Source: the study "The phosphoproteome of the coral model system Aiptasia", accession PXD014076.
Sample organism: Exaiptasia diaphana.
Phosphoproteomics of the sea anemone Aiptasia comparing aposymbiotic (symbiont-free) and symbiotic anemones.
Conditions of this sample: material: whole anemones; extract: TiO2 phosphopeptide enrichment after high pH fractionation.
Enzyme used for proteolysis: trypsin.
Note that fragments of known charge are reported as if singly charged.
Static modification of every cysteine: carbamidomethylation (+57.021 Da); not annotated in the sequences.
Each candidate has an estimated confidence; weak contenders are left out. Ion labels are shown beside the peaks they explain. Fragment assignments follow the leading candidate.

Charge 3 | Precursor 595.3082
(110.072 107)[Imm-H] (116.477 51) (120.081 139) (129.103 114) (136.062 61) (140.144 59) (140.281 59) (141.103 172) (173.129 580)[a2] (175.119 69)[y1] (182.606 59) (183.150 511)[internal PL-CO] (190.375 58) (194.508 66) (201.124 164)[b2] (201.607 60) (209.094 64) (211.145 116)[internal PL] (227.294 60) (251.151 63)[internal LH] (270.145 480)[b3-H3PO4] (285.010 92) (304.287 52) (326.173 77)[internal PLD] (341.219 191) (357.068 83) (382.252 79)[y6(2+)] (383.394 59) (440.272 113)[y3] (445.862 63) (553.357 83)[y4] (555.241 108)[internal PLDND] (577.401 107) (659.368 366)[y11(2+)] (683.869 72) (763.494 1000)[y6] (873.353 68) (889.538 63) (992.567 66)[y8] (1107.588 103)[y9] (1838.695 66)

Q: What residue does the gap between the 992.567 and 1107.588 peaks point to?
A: Observed 115.021, residue mass 115.027, matched to aspartate (D).

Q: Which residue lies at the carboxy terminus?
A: Arginine, R.

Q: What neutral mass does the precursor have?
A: M = (m/z − 1.00728) × 3 = 1782.903 Da.

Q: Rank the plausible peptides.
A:
#1 SLS[Phospho]VPLDNDPILHKR 95%